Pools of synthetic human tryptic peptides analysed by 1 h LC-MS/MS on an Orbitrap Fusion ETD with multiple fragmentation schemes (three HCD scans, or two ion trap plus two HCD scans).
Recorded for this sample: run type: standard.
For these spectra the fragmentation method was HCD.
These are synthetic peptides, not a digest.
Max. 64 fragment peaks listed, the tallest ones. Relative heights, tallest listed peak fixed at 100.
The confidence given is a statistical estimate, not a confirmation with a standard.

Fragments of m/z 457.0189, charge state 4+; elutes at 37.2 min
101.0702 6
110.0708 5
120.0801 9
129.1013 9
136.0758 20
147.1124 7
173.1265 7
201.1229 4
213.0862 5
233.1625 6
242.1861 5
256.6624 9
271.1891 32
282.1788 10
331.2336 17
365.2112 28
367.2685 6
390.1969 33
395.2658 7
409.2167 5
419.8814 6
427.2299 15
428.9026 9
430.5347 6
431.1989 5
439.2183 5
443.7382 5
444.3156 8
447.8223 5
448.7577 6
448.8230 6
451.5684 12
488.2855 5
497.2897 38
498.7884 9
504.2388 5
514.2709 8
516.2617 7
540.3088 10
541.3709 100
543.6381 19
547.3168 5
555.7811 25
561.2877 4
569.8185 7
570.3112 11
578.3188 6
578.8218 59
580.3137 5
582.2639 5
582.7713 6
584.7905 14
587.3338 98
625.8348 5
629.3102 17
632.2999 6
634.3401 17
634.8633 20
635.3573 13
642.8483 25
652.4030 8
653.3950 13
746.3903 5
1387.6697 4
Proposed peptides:
#1 KPNSILKPDYQPLAIK: high
Mods: none; Molecular formula: C85H141N21O23; Precursor mass error: -2.4 ppm; Backbone bonds with an ion: 9 of 15; Precursor neutral mass: 1824.046 Da; Residues the ladder does not order: K1-S4, K7-D9, A14-I15
What each peak is:
101.0702 6 imm. Q
110.0708 5 n/a
120.0801 9 n/a
129.1013 9 y1-H2O+
136.0758 20 imm. Y
147.1124 7 y1+
173.1265 7 internal SI-CO
201.1229 4 internal SI
213.0862 5 internal PD
233.1625 6 n/a
242.1861 5 y2-H2O+
256.6624 9 n/a
271.1891 32 y5++
282.1788 10 internal PLA
331.2336 17 y3+
365.2112 28 n/a
367.2685 6 n/a
390.1969 33 n/a
395.2658 7 internal PLAI
409.2167 5 b4-H2O+
419.8814 6 n/a
427.2299 15 b4+
428.9026 9 b11+++
430.5347 6 n/a
431.1989 5 n/a
439.2183 5 n/a
443.7382 5 n/a
444.3156 8 y4+
447.8223 5 n/a
448.7577 6 n/a
448.8230 6 n/a
451.5684 12 n/a
488.2855 5 b9-H2O++
497.2897 38 b9++
498.7884 9 n/a
504.2388 5 n/a
514.2709 8 y9-NH3++
516.2617 7 n/a
540.3088 10 b5+
541.3709 100 y5+
543.6381 19 n/a
547.3168 5 n/a
555.7811 25 n/a
561.2877 4 n/a
569.8185 7 b10-H2O++
570.3112 11 b10-NH3++
578.3188 6 y10-NH3++
578.8218 59 b10++
580.3137 5 n/a
582.2639 5 n/a
582.7713 6 n/a
584.7905 14 n/a
587.3338 98 n/a
625.8348 5 n/a
629.3102 17 n/a
632.2999 6 n/a
634.3401 17 b11-NH3++
634.8633 20 y11-NH3++
635.3573 13 n/a
642.8483 25 b11++
652.4030 8 y6-NH3+
653.3950 13 b6+
746.3903 5 n/a
1387.6697 4 n/a